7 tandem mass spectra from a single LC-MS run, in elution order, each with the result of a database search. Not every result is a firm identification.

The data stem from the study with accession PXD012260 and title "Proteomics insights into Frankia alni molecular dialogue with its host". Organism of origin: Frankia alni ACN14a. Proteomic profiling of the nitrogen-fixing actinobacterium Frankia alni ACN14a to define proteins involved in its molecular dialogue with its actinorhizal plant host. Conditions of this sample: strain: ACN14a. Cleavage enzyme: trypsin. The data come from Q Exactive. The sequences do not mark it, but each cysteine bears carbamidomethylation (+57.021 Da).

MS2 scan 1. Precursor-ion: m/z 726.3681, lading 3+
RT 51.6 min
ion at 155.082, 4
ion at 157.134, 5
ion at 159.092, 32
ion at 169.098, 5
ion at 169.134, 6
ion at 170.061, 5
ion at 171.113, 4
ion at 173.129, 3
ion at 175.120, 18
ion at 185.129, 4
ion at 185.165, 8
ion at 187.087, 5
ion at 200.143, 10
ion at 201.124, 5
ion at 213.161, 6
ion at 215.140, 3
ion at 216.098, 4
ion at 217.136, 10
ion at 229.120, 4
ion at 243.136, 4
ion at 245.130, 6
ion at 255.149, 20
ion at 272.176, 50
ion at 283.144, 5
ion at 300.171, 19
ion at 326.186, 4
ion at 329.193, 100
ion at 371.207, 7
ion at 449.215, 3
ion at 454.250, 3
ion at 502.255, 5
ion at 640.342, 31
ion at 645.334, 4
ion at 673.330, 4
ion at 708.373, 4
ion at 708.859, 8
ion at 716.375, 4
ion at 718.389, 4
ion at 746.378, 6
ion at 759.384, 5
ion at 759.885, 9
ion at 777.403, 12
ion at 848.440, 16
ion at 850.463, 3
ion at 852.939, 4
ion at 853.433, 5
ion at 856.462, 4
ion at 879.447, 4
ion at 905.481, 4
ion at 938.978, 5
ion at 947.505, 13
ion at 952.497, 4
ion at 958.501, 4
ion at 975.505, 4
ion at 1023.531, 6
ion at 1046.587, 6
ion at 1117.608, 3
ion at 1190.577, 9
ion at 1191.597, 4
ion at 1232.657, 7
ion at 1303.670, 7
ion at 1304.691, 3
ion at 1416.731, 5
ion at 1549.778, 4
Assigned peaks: 175.120 y1+; 329.193 y3+; 640.342 y6+; 777.403 y7+; 848.440 y8+; 947.505 y9+; 1046.587 y10+; 1117.608 y11+; 1232.657 y12+; 1303.670 y13+; 716.375 y14++; 759.885 y15++; 852.939 y16++; 938.978 y18++; 300.171 b2+; 371.207 b3+; 759.384 y7-H2O+; 454.250 b4-H2O+; 272.176 a2+; 155.082 PG internal; 157.134 LA-CO internal; 171.113 AV internal; 185.129 LA internal; 216.098 SQ internal; 449.215 HPVD internal; 159.092 imm. W; 853.433 y16++ M+1
Match: WLATWSQADAVVAHPVDPGR with an M+1 precursor
ID confidence: 99%
Mods: none | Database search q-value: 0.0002 | Species: Frankia alni

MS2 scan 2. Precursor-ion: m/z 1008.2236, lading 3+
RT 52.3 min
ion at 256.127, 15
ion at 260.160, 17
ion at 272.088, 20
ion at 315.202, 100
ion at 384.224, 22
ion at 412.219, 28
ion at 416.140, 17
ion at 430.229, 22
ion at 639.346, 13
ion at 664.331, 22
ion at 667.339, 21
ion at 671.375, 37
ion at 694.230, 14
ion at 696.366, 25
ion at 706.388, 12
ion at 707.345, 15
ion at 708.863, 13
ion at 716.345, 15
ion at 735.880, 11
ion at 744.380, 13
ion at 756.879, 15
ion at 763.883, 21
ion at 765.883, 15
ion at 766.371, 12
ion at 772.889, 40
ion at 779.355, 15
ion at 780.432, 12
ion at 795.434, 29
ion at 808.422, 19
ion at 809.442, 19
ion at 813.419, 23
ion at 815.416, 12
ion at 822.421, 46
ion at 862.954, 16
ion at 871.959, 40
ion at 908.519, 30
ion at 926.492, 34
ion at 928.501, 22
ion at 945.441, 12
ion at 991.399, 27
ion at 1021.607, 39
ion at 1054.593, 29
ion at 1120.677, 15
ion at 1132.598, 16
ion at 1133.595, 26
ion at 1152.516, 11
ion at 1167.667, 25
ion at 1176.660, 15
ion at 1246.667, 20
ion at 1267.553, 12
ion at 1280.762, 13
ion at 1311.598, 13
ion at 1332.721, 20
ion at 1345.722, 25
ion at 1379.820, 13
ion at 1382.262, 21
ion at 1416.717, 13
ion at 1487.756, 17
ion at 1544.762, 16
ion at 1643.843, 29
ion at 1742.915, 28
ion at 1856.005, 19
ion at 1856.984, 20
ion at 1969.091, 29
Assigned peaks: 260.160 y3+; 671.375 y8+; 926.492 y11+; 1054.593 y12+; 1167.667 y13+; 1280.762 y14+; 1379.820 y15+; 706.388 b7+; 1416.717 b14+; 708.863 b14++; 1487.756 b15+; 744.380 b15++; 1544.762 b16+; 772.889 b16++; 1643.843 b17+; 822.421 b17++; 1742.915 b18+; 871.959 b18++; 1856.005 b19+; 928.501 b19++; 1969.091 b20+; 1176.660 b24++; 1332.721 b28++; 1382.262 b29++; 664.331 b13-H2O++; 763.883 b16-H2O++; 813.419 b17-H2O++; 862.954 b18-H2O++; 384.224 KPAS internal; 412.219 PGTGV internal
Match: IGSTIPHPVQGEEAAGVVLLKPASPGTGVIAG
ID confidence: 90%
Mods: none | Precursor error: -0.3 ppm | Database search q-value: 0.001 | Species: Frankia alni | Cleavage: one end was not made by the enzyme

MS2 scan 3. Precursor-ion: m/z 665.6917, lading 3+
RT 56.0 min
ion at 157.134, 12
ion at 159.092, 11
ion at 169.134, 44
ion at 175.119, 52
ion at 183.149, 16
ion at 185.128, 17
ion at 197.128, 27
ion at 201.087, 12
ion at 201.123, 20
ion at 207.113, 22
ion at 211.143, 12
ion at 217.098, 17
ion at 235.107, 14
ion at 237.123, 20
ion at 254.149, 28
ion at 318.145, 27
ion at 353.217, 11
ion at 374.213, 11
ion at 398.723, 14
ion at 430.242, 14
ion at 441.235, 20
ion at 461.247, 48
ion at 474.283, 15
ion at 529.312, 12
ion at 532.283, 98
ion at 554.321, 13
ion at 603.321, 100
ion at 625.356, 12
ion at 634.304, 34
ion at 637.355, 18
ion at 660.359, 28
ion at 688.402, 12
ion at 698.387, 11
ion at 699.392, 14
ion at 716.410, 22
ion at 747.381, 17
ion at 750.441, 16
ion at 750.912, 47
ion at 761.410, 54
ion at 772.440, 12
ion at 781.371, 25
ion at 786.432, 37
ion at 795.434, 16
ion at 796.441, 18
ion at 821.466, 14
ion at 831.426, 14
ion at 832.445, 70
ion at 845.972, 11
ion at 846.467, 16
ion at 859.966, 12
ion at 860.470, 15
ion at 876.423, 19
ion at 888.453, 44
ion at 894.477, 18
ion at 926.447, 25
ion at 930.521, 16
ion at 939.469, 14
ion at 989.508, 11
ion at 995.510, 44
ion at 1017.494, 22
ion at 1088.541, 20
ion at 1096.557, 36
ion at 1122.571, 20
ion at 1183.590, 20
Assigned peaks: 175.119 y1+; 374.213 y3+; 461.247 y4+; 532.283 y5+; 603.321 y6+; 716.410 y7+; 831.426 y8+; 888.453 y9+; 1017.494 y10+; 1088.541 y11+; 254.149 b3+; 353.217 b4+; 698.387 y7-H2O+; 441.235 PLTE internal; 554.321 PLTEL internal; 625.356 PLTELA internal; 637.355 PVPLTE internal; 699.392 y7-H2O+ M+1
Match: GVPVPLTELAEGDLAASQAR with an M+1 precursor
ID confidence: 99%
Mods: none | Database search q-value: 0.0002 | Species: Frankia alni

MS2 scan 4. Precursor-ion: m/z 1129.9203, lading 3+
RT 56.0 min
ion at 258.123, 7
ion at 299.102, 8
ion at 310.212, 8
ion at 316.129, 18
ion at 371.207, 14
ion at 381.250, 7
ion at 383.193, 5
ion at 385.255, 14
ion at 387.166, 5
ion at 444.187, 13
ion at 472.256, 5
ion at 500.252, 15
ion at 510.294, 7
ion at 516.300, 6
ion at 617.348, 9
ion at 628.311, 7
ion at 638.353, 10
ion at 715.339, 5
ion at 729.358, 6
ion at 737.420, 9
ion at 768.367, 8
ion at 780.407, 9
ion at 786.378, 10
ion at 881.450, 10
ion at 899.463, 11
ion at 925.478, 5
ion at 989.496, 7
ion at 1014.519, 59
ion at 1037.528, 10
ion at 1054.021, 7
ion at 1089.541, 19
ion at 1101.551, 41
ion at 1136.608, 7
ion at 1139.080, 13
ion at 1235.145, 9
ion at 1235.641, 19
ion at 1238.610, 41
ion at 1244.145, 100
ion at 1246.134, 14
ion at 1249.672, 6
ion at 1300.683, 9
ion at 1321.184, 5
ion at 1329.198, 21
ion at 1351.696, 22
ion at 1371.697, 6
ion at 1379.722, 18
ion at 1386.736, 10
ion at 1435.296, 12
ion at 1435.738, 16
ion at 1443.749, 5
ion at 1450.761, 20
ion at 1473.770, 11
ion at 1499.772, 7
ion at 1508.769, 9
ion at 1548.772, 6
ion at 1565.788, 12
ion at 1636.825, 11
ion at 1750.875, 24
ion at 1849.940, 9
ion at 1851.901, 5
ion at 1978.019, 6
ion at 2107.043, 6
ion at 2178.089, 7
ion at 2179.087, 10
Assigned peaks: 385.255 y3+; 516.300 y4+; 617.348 y5+; 780.407 y6+; 1014.519 y8+; 1101.551 y9+; 1238.610 y10+; 1351.696 y11+; 1450.761 y12+; 1565.788 y13+; 1636.825 y14+; 1750.875 y15+; 1849.940 y16+; 925.478 y16++; 989.496 y17++; 2107.043 y18+; 1054.021 y18++; 2178.089 y19+; 1089.541 y19++; 1139.080 y20++; 1244.145 y22++; 1300.683 y23++; 1329.198 y24++; 1379.722 y25++; 1443.749 y26++; 371.207 b3+; 500.252 b4+; 628.311 b5+; 729.358 b6+; 786.378 b7+; 899.463 b8+; 1235.145 b23++; 1435.738 b26++; 1548.772 y13-NH3+; 1235.641 y22-NH3++; 1499.772 y27-NH3++; 768.367 b7-H2O+; 881.450 b8-H2O+; 472.256 a4+; 258.123 AW internal; 310.212 PLV internal; 316.129 WE internal; 381.250 GLPL internal; 387.166 AWE internal; 444.187 WEQ internal; 510.294 PLVAE internal; 638.353 PLVAEQ internal; 2179.087 y19+ M+1
Match: LAWEQTGLPLVAEQVNADVIHSPHYTMPLR with an M+2 precursor
ID confidence: 99%
Mods: none | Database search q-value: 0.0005 | Species: Frankia alni

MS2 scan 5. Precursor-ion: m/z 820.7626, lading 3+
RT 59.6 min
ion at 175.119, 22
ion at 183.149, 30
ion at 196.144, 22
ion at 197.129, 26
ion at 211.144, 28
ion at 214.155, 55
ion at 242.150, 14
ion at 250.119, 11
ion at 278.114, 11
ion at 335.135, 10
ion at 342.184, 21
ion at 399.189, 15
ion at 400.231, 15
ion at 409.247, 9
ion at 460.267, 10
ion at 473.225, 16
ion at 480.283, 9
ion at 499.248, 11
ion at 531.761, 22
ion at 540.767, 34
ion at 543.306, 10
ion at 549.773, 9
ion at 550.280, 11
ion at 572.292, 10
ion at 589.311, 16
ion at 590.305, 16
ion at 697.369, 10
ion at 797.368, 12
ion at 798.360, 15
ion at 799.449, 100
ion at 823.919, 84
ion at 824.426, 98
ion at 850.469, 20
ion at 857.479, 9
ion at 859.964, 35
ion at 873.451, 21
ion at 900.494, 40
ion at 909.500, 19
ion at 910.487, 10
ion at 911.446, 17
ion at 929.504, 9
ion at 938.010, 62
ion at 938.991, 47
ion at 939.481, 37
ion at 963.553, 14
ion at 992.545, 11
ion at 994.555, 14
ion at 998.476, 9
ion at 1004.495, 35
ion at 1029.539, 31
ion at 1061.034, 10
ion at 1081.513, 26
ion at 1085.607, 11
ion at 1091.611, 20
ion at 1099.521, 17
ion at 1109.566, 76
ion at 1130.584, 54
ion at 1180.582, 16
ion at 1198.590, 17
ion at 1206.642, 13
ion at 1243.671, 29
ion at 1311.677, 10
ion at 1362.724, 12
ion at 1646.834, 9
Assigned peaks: 175.119 y1+; 460.267 y3+; 589.311 y4+; 799.449 y6+; 400.231 y6++; 900.494 y7+; 1029.539 y8+; 1130.584 y9+; 1243.671 y10+; 797.368 b7-H2O+; 798.360 b7-NH3+; 399.189 b7-H2O++; 911.446 b8-NH3+; 998.476 b9-NH3+; 499.248 b9-H2O++; 1099.521 b10-NH3+; 549.773 b10-H2O++; 1198.590 b11-NH3+; 1311.677 b12-NH3+; 550.280 b10-H2O++ M+1
Match: QPSFFAHLSTVLTETPIEVWR with an M+2 precursor
ID confidence: 60%
Close rivals: Q(deam)PSFFAHLSTVLTETPIEVWR with an M+1 precursor (confidence 30%)
Either deamidation, or the instrument picked a heavier isotope.
Species: Frankia alni

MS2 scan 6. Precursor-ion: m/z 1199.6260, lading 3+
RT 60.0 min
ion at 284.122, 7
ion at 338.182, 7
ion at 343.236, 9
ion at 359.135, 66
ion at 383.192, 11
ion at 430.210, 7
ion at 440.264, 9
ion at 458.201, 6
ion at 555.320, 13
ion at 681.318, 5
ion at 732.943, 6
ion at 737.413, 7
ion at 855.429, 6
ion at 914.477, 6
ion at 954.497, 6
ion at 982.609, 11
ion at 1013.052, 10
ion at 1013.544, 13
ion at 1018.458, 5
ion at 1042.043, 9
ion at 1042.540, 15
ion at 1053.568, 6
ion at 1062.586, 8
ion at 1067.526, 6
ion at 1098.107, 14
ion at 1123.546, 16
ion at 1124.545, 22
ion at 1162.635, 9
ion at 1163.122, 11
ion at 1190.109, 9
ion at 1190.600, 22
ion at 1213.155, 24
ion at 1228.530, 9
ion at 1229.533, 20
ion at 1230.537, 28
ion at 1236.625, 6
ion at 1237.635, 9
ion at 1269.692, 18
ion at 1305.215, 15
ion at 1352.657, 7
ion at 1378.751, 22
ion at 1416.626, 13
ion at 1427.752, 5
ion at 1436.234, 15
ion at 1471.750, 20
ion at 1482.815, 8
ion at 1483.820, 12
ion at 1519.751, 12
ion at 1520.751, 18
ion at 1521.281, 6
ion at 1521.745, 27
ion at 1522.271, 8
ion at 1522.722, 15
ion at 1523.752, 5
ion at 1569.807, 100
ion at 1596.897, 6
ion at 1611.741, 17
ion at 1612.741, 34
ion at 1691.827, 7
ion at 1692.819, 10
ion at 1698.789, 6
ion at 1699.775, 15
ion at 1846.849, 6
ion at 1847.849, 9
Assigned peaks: 1013.052 y20++; 1062.586 y21++; 1098.107 y22++; 1162.635 y23++; 1213.155 y24++; 1269.692 y25++; 1305.215 y26++; 1378.751 y27++; 1436.234 y28++; 1471.750 y29++; 1521.281 y30++; 1569.807 y31++; 359.135 b3+; 458.201 b4+; 1053.568 y21-H2O++; 1427.752 y28-NH3++; 430.210 a4+; 383.192 PVAD internal
Match: GWDVPVADFALTEAVCTGGSVPVGRPTVLLAVEGR with an M+1 precursor
ID confidence: 90%
Mods: only the fixed ones | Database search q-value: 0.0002 | Species: Frankia alni

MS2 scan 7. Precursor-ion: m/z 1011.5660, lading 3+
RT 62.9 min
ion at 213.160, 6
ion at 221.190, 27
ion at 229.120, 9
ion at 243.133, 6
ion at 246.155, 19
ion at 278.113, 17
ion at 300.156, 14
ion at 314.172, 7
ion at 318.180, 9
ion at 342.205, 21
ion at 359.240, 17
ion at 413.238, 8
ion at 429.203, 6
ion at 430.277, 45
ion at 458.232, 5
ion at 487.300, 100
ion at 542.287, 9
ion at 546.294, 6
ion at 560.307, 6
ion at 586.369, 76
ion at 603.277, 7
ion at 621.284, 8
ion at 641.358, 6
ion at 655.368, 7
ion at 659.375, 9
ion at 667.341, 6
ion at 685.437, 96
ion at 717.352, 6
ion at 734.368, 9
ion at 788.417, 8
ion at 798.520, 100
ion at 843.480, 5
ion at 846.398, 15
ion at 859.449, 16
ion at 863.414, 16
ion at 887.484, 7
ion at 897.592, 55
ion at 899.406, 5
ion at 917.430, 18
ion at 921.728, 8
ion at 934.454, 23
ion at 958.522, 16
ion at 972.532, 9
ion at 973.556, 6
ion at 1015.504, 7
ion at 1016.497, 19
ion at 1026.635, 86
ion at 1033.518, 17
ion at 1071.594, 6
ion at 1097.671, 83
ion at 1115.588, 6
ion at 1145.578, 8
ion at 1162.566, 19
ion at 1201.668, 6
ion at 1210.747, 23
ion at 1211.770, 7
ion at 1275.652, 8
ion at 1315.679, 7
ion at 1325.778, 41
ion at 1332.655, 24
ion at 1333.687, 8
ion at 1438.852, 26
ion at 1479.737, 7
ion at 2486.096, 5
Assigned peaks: 246.155 y2+; 359.240 y3+; 430.277 y4+; 487.300 y5+; 586.369 y6+; 685.437 y7+; 798.520 y8+; 897.592 y9+; 1026.635 y10+; 1097.671 y11+; 1210.747 y12+; 1325.778 y13+; 1438.852 y14+; 278.113 b2+; 621.284 b5+; 734.368 b6+; 863.414 b7+; 934.454 b8+; 1033.518 b9+; 1162.566 b10+; 1275.652 b11+; 1332.655 b12+; 1479.737 b13+; 603.277 b5-H2O+; 717.352 b6-NH3+; 846.398 b7-NH3+; 917.430 b8-NH3+; 1015.504 b9-H2O+; 1016.497 b9-NH3+; 213.160 VL internal; 229.120 VE internal; 243.133 EL internal; 300.156 EAV internal; 314.172 LEA internal; 318.180 LGF internal; 342.205 VEL internal; 413.238 LEAV internal
Match: YNTELLEAVELGFLLDLAEVLVVGALAR with an M+2 precursor
ID confidence: 99%
Mods: none | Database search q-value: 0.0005 | Species: Frankia alni